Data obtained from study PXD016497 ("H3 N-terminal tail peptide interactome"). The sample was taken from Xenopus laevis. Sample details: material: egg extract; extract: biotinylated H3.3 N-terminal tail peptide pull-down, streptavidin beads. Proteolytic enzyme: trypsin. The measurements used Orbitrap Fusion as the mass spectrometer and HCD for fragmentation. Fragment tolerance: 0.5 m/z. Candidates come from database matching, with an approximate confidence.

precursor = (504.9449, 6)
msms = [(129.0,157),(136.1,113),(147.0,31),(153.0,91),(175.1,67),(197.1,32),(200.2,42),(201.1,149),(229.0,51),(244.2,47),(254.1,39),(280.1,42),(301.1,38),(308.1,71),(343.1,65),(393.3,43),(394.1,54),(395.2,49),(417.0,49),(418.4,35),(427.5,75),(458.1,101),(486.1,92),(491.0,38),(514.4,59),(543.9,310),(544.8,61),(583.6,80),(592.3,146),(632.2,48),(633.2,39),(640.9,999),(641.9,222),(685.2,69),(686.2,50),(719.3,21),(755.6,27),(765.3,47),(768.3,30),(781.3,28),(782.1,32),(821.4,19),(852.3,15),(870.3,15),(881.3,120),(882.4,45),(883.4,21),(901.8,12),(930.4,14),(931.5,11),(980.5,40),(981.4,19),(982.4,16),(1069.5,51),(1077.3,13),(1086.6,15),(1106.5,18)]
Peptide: AKPSSVDPVVPPIPMNDPPPGFRDILLR - 99%
Modified residues: none
Molecular formula: C138H222N36O38S
Error: -0.3 ppm
Cleavages seen: 11 of 27
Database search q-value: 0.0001
Precursor neutral mass: 3023.626 Da
Order taken from the database: A1-K2, P3-D7, P8-V9, P11-D17, P20-F22, R23-D24
Peak identities:
175.1 y1
200.2 b2
201.1 y3++
280.1 b3-NH3
343.1 b7++
393.3 y6++
514.4 y4
543.9 y9++
592.3 y10++
640.9 y11++
685.2 b7
765.3 b8-NH3
881.3 b9
882.4 b9 isotope
980.5 b10
981.4 b10 isotope
1069.5 y9-NH3
1086.6 y9